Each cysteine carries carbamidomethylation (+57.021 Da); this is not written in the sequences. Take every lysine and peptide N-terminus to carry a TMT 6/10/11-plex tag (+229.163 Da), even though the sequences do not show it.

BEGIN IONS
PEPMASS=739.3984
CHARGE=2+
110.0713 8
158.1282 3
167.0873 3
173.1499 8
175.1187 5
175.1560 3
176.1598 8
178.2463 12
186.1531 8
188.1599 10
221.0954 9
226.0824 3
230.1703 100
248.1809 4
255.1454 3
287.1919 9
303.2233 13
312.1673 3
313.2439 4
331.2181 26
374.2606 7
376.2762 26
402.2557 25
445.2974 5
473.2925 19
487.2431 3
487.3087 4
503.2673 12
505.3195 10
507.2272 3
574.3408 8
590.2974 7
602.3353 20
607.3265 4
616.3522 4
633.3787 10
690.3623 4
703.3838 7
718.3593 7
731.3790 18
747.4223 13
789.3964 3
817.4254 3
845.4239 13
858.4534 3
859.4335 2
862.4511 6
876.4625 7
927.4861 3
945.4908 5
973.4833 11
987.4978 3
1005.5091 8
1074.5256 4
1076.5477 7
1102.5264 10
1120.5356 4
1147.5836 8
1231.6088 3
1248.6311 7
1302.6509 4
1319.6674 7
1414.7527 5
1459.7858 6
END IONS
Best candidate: TAAEENQEK
How sure: firm
Formula: C56[13C]8H106N14[15N]2O23
Mass error: -0.2 ppm
Matched intensity: 68%
Cleavages seen: 8 of 8
Protein match: WASH complex subunit 4 (WASHC4, Q2M389)
Protein positions: 1139-1147
Protein's organism: Homo sapiens
Measured neutral mass: 1476.782 Da
Order not fixed by the main ion series: none
Fragment ions: [(230.1703, "cleaved tag"), (303.2233, "a1"), (331.2181, "b1"), (374.2606, "a2"), (376.2762, "y1"), (402.2557, "b2"), (445.2974, "a3"), (473.2925, "b3"), (487.3087, "y2-H2O"), (505.3195, "y2"), (574.3408, "a4"), (602.3353, "b4"), (616.3522, "y3-NH3"), (633.3787, "y3"), (703.3838, "a5"), (731.3790, "b5"), (747.4223, "y4"), (817.4254, "a6"), (845.4239, "b6"), (858.4534, "y5-H2O"), (859.4335, "y5-NH3"), (876.4625, "y5"), (945.4908, "a7"), (973.4833, "b7"), (987.4978, "y6-H2O"), (1005.5091, "y6"), (1074.5256, "a8"), (1076.5477, "y7"), (1102.5264, "b8"), (1147.5836, "y8")]

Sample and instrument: Sample organism: Homo sapiens. Sample details: material: secretome (cell culture supernatant). Enzymatic digestion was performed using trypsin. Spectra from Q Exactive.